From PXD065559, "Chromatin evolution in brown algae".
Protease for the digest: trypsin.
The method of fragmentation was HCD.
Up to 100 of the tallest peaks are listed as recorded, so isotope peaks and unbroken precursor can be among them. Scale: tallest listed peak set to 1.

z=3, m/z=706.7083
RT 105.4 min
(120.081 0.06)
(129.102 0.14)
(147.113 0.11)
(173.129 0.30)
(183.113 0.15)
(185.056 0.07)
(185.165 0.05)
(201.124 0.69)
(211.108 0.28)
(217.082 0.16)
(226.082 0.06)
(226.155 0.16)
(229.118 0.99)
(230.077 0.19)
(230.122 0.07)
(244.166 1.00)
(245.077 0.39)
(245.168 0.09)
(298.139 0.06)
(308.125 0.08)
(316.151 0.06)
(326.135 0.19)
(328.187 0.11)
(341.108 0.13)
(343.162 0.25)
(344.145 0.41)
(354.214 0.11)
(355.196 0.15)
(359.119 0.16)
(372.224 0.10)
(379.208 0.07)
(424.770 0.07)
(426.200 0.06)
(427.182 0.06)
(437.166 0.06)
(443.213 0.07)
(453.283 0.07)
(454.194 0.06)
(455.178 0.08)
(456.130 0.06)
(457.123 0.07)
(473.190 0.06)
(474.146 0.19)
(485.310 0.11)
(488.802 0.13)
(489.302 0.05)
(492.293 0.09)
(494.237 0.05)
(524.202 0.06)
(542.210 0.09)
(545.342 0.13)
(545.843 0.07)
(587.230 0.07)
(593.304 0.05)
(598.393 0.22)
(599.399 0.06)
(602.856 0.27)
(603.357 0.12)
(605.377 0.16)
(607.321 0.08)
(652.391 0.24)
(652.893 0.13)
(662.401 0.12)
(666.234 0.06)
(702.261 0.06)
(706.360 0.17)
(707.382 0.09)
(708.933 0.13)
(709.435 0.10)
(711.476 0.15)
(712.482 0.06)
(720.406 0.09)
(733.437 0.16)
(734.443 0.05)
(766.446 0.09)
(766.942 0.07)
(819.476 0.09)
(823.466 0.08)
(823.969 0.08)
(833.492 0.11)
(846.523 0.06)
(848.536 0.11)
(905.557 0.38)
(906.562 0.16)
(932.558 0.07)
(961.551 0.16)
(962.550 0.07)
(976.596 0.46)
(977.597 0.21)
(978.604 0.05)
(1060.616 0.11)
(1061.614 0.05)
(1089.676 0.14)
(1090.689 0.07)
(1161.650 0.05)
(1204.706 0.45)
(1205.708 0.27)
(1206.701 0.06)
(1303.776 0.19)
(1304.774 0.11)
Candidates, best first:
* [+27.9949]-SLDENDLVDIAGHILLQPK - 80%
* S[+27.9949]LDENDLVDIAGHILLQPK - 5%
* other - 15%
The site of the modification is ambiguous.
Fragment ions for the first candidate: 147.113 is y1, 244.166 is y2, 372.224 is y3, 485.310 is y4, 598.393 is y5, 711.476 is y6, 848.536 is y7, 424.770 is y7++, 905.557 is y8, 453.283 is y8++, 976.596 is y9, 488.802 is y9++, 1089.676 is y10, 545.342 is y10++, 1204.706 is y11, 602.856 is y11++, 1303.776 is y12, 652.391 is y12++, 708.933 is y13++, 766.446 is y14++, 823.466 is y15++, 229.118 is b2, 344.145 is b3, 473.190 is b4, 587.230 is b5, 702.261 is b6, 129.102 is y1-H2O, 226.155 is y2-H2O, 354.214 is y3-H2O, 355.196 is y3-NH3, 211.108 is b2-H2O, 326.135 is b3-H2O, 455.178 is b4-H2O, 201.124 is a2, 316.151 is a3, 217.082 is int. DE-CO, 230.077 is int. ND, 245.077 is int. DE, 328.187 is int. DLV, 341.108 is int. DEN-H2O, 343.162 is int. NDL, 359.119 is int. DEN, 379.208 is int. IAGH, 443.213 is int. DLVD, 474.146 is int. DEND, 230.122 is b2 iso1, 245.168 is y2 iso1, 489.302 is y9++ iso1, 545.843 is y10++ iso1, 599.399 is y5 iso1, 603.357 is y11++ iso1, 652.893 is y12++ iso1, 709.435 is y13++ iso1, 712.482 is y6 iso1, 766.942 is y14++ iso1, 823.969 is y15++ iso1, 906.562 is y8 iso1, 977.597 is y9 iso1, 978.604 is y9 iso2, 1090.689 is y10 iso1, 1205.708 is y11 iso1, 1206.701 is y11 iso2, 1304.774 is y12 iso1